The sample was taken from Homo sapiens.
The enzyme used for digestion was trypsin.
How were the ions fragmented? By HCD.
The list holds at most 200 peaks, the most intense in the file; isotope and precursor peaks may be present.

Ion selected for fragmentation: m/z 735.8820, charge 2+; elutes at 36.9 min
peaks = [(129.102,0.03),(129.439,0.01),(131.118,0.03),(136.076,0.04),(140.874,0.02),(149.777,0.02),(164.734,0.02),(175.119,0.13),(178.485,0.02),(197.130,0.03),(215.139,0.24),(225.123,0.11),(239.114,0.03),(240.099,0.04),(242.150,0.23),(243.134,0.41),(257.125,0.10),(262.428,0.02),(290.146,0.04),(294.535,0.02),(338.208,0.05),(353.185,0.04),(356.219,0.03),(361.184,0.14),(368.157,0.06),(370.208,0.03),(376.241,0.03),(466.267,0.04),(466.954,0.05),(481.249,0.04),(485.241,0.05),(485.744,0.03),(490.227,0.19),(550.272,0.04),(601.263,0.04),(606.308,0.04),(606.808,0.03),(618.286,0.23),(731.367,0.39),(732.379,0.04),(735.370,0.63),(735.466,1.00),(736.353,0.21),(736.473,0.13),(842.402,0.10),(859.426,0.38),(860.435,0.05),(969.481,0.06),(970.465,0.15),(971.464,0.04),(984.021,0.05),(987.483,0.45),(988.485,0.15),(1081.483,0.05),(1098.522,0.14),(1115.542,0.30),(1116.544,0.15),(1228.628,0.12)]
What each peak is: 175.12 [y1]; 290.15 [y2]; 361.18 [y3]; 490.23 [y4]; 618.29 [y5]; 731.37 [y6]; 859.43 [y7]; 987.48 [y8]; 1115.54 [y9]; 1228.63 [y10]; 243.13 [b2]; 356.22 [b3]; 601.26 [y5-NH3]; 842.40 [y7-NH3]; 969.48 [y8-H2O]; 970.47 [y8-NH3]; 485.24 [y8-H2O^2]; 1098.52 [y9-NH3]; 606.31 [y10-NH3^2]; 225.12 [b2-H2O]; 338.21 [b3-H2O]; 466.27 [b4-H2O]; 215.14 [a2]; 242.15 [internal LQ]; 257.13 [internal QQ]; 370.21 [internal LQQ]; 485.74 [y8-H2O^2+i]; 606.81 [y10-NH3^2+i]; 860.44 [y7+i]; 971.46 [y8-NH3+i]; 988.49 [y8+i]; 1116.54 [y9+i]
Proposed peptide: ELLQQQLQEAN[Deamidated]R [99%]
Modifications: deamidation on N11
Elemental formula: C61H103N19O23
Precursor error: +1.4 ppm
Bonds covered: 10 of 11
From protein: GA-binding protein subunit beta-2 (GABPB2, Q8TAK5)
Protein positions: 355-366
Precursor neutral mass: 1469.749 Da